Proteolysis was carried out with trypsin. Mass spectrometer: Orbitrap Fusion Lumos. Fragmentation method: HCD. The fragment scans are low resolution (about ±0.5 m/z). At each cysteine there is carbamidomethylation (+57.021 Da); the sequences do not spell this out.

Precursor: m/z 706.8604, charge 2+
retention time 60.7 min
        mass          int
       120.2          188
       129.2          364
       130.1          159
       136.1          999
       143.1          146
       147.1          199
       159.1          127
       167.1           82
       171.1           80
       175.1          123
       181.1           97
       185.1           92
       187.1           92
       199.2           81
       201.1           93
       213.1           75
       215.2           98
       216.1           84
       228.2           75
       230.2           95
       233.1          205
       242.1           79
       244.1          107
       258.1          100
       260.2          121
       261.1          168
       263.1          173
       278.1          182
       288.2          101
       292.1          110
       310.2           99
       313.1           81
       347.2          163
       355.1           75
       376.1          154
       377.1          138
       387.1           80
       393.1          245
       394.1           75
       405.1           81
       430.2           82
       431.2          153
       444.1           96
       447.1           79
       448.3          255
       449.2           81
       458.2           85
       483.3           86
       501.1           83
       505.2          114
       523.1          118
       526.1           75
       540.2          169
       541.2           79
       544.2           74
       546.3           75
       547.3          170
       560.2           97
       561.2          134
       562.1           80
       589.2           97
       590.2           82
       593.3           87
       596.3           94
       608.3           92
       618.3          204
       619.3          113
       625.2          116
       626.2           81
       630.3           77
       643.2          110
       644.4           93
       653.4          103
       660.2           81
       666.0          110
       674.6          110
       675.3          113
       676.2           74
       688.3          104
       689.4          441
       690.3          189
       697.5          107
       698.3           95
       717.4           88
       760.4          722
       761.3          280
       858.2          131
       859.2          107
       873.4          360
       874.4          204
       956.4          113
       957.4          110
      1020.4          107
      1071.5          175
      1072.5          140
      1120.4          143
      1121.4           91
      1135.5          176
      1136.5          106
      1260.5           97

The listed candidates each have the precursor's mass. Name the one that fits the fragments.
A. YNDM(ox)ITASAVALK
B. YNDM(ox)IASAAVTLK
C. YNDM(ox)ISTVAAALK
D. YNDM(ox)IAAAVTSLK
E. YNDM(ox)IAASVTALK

Option D: YNDM(ox)IAAAVTSLK. For the b and y ions, the match counts are 13 for A, 12 for B, 11 for C, 17 for D and 14 for E.

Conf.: 99%
Fragment matches: 147.1 y1; 260.2 y2; 347.2 y3; 448.3 y4; 547.3 y5; 618.3 y6; 689.4 y7; 760.4 y8; 873.4 y9; 1020.4 y10; 278.1 b2; 393.1 b3; 540.2 b4; 129.2 y1-H2O; 242.1 y2-H2O; 430.2 y4-H2O; 431.2 y4-NH3; 261.1 b2-NH3; 376.1 b3-NH3; 523.1 b4-NH3; 625.2 a5; 1135.5 b11-H2O or y11; 394.1 b3 13C; 449.2 y4 13C; 541.2 b4 13C; 690.3 y7 13C; 761.3 y8 13C; 874.4 y9 13C